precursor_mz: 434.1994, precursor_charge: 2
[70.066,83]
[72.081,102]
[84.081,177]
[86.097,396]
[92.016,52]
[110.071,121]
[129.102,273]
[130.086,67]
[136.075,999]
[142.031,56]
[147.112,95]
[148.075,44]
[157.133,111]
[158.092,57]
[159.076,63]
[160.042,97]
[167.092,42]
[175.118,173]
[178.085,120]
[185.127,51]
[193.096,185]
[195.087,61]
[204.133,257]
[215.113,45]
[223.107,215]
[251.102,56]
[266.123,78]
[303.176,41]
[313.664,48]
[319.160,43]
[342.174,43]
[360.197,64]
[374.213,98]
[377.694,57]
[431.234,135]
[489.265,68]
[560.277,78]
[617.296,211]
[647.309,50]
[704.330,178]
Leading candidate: YSGE(cam)AGAR (tentative, 50%); alternatively anything else (tentative, 50%)
Neutral mass: 866.384 Da
Peak annotations:
136.075,immonium Y
158.092,y1-17
175.118,y1
223.107,a2
251.102,b2
303.176,y3
374.213,y4
560.277,y5
617.296,y6
704.330,y7

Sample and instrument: Sample species: Nitrospira moscoviensis. Proteolysis was carried out with trypsin. Instrument | Q Exactive.